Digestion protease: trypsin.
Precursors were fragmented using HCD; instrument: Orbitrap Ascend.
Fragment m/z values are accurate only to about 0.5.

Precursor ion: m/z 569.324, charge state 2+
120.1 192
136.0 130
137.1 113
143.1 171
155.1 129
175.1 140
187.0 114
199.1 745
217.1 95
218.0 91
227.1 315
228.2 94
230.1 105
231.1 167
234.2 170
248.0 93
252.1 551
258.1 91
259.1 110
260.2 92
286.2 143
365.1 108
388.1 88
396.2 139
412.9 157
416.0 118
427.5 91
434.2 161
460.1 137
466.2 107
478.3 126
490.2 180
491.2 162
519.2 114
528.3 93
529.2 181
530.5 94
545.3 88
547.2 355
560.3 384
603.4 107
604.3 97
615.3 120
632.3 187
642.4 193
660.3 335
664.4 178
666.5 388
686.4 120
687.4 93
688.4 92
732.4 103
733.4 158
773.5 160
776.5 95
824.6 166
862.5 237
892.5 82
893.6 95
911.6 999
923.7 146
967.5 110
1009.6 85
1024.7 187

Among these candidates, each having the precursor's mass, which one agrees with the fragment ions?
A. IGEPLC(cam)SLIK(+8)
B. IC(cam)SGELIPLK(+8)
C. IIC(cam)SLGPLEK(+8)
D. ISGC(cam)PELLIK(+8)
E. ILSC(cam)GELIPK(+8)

Answer: E (ILSC(cam)GELIPK(+8)).

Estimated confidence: firm, 99%
Fragment matches: 911.6 = y8, 199.1 = a2, 252.1 = y2, 560.3 = precursor-H2O++, 660.3 = b6, 227.1 = b2, 642.4 = b6-H2O, 1024.7 = y9, 664.4 = y6, 234.2 = y2-H2O, 824.6 = y7, 773.5 = b7, 412.9 = y7++, 286.2 = a3, 155.1 = y1, 478.3 = y4, 365.1 = y3